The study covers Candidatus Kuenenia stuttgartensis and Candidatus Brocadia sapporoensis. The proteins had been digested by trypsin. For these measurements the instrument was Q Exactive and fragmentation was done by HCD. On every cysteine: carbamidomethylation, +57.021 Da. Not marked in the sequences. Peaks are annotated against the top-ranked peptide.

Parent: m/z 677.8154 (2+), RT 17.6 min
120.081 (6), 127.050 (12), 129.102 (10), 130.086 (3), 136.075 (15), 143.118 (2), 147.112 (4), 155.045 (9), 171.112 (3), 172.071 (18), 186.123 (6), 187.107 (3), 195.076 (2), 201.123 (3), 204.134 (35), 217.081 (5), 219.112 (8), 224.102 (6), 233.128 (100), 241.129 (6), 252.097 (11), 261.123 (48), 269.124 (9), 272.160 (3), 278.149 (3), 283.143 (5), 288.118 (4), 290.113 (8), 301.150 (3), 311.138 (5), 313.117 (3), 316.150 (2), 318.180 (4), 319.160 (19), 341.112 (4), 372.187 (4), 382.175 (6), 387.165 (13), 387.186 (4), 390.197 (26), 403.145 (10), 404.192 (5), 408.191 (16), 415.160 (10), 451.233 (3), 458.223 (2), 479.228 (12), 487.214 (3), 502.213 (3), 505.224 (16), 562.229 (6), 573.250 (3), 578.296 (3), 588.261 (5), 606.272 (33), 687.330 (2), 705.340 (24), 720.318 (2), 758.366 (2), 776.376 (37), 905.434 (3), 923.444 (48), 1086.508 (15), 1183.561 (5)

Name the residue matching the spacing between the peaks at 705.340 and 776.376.
A gap of 71.036 fits alanine (A), residue mass 71.037.

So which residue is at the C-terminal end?
K (lysine).

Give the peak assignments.
y1 at 147.112; y2 at 204.134; y3 at 319.160; y4 at 390.197; y5 at 505.224; y6 at 606.272; y7 at 705.340; y8 at 776.376; y9 at 923.444; y10 at 1086.508; y11 at 1183.561; b2 at 172.071; b3 at 269.124; y1-H2O at 129.102; y1-NH3 at 130.086; y2-H2O at 186.123; y2-NH3 at 187.107; y3-H2O at 301.150; y4-H2O at 372.187; y5-H2O at 487.214; y6-H2O at 588.261; y7-H2O at 687.330; y8-H2O at 758.366; y9-H2O at 905.434; b2-NH3 at 155.045; b3-NH3 at 252.097; b4-NH3 at 415.160; b5-NH3 at 562.229; a3 at 241.129; internal-AV-CO at 143.118; internal-AV at 171.112; internal-VT at 201.123; internal-TD at 217.081; internal-FA at 219.112; internal-PY-CO at 233.128; internal-PY at 261.123; internal-AVT at 272.160; internal-YF-CO at 283.143; internal-TDA at 288.118; internal-YF at 311.138; internal-VTD at 316.150; internal-FAV at 318.180; internal-YFA at 382.175; internal-AVTD at 387.186; internal-TDAD at 403.145; internal-PYF at 408.191; internal-PYFA at 479.228; internal-PYFAV at 578.296; immonium F at 120.081; immonium Y at 136.075

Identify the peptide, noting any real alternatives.
GNPYFAVTDADGK
Match probability: 0.99

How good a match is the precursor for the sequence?
Theory gives m/z 677.8173; the error is then -2.8 ppm.

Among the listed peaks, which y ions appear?
y1, y2, y3, y4, y5, y6, y7, y8, y9, y10 and y11.

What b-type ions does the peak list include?
b2 and b3.

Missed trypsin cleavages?
Missed cleavages: none.